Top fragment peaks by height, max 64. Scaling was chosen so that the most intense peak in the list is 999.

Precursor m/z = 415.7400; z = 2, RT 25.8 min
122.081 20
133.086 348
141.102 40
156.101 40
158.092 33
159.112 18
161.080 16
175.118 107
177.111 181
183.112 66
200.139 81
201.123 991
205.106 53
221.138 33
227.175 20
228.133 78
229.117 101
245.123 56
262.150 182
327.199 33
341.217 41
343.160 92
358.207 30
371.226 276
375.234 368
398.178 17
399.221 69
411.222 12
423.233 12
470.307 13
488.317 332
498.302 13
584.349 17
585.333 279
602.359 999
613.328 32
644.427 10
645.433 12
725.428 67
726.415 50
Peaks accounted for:
- y5, 602.359
- a2, 201.123
- y3, 375.234
- y4, 488.317
- y5-NH3, 585.333
- y2, 262.150
- y1, 175.118
- b2, 229.117
- b3, 343.160
- internal-LN-CO, 200.139
- internal-LN, 228.133
- y2-NH3, 245.123
- internal-LNL, 341.217
- y1-NH3, 158.092
- y3-NH3, 358.207
- internal-LL, 227.175
- y5-H2O, 584.349
- y4-H2O, 470.307
Peptide call: DLNLLSR - confident
Modifications: none
Elemental formula: C35H63N11O12
Monoisotopic mass: 829.4658 Da
Intensity explained: 73%
Residues the ladder does not order: D1-L2

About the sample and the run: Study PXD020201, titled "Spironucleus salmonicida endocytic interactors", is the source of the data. The sample was taken from Spironucleus salmonicida. The sample: extract: native anti-HA co-immunoprecipitation eluate. For digestion, trypsin was used. Mass spectrometer: Orbitrap Fusion Lumos.